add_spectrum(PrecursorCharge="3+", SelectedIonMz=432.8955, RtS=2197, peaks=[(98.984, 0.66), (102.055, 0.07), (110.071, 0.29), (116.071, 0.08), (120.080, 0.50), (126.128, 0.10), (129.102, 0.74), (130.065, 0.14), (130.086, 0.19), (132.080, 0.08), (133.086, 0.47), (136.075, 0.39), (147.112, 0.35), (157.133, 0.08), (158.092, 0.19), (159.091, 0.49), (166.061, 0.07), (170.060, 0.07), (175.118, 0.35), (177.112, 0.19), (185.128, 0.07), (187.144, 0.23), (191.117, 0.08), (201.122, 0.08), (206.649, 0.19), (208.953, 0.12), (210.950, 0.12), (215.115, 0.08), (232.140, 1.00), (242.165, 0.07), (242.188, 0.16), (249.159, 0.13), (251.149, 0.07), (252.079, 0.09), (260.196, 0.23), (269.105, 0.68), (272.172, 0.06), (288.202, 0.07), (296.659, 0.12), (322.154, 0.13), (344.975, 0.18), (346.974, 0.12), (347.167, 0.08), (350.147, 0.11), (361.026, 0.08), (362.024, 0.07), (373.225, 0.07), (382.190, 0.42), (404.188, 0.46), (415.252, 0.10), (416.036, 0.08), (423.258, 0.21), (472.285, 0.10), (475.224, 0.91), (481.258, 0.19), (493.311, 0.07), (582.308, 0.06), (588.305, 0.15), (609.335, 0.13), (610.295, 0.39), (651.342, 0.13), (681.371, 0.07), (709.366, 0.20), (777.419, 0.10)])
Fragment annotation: 102.055 (imm E); 110.071 (imm H); 158.092 (y1-NH3); 175.118 (y1); 215.115 (y2-NH3); 232.140 (y2); 269.105 (b2); 347.167 (y3); 382.190 (b3); 404.188 (y4); 475.224 (y5); 481.258 (b4); 582.308 (a5); 588.305 (y6); 610.295 (b5); 681.371 (a6); 709.366 (b6)
Leading candidate: MHIVEVLAGDGR (0.99)
Explained intensity: 41%
Bonds covered: 10 of 11
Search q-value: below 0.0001
Precursor neutral mass: 1295.665 Da

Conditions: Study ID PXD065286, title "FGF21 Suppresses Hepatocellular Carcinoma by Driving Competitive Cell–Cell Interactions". Biological source: Canis lupus familiaris. The sample: strain: MDCK; material: cells; genotype: FLAG-tagged ASK1 stable expression with tetracycline-inducible Scrib shRNA; extract: biotin switch, anti-FLAG immunoprecipitation of ASK1, trypsin digest. Proteins were proteolysed with trypsin. Instrument used: Q Exactive.